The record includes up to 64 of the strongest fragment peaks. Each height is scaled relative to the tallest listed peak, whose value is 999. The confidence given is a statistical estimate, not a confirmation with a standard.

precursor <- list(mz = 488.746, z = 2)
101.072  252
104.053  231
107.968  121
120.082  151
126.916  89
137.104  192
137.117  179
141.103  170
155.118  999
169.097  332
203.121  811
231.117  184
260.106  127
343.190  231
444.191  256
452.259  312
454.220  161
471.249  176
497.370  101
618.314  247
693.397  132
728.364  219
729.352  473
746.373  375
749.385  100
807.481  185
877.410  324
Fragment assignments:
mz,ion
343.190,y3
471.249,y4
618.314,y5
746.373,y6
877.410,y7
231.117,b2
137.117,y1-18
454.220,y4-17
729.352,y6-17
203.121,a2
260.106,internal MQ
101.072,imm. Q
104.053,imm. M
120.082,imm. F
First choice: VMQFQGMK(+8)
Posterior probability: 99%
Also possible: none
Chemical formula: C36[13C]6H69N9[15N]2O11S2
Theoretical neutral mass: 975.4761 Da
Matched intensity: 55%
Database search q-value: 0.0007
Taxon: Homo sapiens

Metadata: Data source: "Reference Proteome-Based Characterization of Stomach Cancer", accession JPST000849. The sample material stems from Homo sapiens. Recorded for this sample: strain: MKN-45; material: cells; health: stomach cancer; fraction: fraction 7. Proteins were proteolysed with trypsin. Tandem mass spectra were obtained on Q Exactive by means of HCD fragmentation.